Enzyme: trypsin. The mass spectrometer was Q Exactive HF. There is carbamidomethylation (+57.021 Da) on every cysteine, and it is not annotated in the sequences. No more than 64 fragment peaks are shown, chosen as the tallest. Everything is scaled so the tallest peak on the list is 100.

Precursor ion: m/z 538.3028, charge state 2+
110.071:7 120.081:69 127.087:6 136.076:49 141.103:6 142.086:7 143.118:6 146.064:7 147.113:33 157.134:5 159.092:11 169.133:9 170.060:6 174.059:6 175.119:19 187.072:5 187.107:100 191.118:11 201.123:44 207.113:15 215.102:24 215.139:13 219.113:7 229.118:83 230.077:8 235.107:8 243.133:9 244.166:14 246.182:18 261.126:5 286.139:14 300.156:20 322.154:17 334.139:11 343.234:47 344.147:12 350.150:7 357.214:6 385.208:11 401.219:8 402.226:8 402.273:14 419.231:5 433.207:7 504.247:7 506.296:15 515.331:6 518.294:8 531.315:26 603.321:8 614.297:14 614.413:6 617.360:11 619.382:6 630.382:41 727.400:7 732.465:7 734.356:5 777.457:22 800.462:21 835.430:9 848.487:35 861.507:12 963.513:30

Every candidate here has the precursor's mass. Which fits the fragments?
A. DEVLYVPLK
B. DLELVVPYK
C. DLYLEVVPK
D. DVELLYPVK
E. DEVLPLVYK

Choice D, DVELLYPVK.

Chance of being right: 99%
Identified fragments: imm. Y (136.076); y1 (147.113); a2 (187.107); b2 (215.102); y2 (246.182); y3 (343.234); b3 (344.147); y4 (506.296); y5 (619.382); y6 (732.465); y7 (861.507)